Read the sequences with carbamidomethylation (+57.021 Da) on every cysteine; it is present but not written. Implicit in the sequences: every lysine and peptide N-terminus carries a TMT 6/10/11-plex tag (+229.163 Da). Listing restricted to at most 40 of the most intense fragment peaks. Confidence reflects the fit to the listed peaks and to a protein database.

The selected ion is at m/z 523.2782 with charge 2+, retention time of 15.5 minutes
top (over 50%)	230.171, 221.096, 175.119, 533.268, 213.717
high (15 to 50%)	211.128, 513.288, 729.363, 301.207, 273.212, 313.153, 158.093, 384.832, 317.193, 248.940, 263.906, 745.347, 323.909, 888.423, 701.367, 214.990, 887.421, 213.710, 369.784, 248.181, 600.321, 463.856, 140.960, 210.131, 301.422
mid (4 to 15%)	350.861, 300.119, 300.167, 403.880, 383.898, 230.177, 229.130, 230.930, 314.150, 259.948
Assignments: 230.17 tag ion, 175.12 y1, 533.27 y5, 513.29 b3, 729.36 b5, 301.21 b1, 273.21 a1, 158.09 y1-NH3, 317.19 y3, 745.35 y7, 701.37 a5, 600.32 b4, 300.12 int PDS, 300.17 y3-NH3, 229.13 y2-NH3
Assignment: APDSEAAR
How sure: confident, 98%
Molecular formula: C40[13C]4H73N12[15N]O16
Matched intensity: 49%
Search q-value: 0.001
Protein's organism: Mus musculus

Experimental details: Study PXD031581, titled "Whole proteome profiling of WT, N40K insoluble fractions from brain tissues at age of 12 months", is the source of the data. The sample was sourced from Mus musculus. Recorded for this sample: run type: fraction series; material: hippocampus; time: 12 months of age; extract: RIPA-insoluble fraction (8 M urea, 2% SDS); tmt mix: wild type and N40K transgenic; fraction: 15. Protein digestion was performed with trypsin. Fragmentation: HCD; instrument: Q Exactive HF.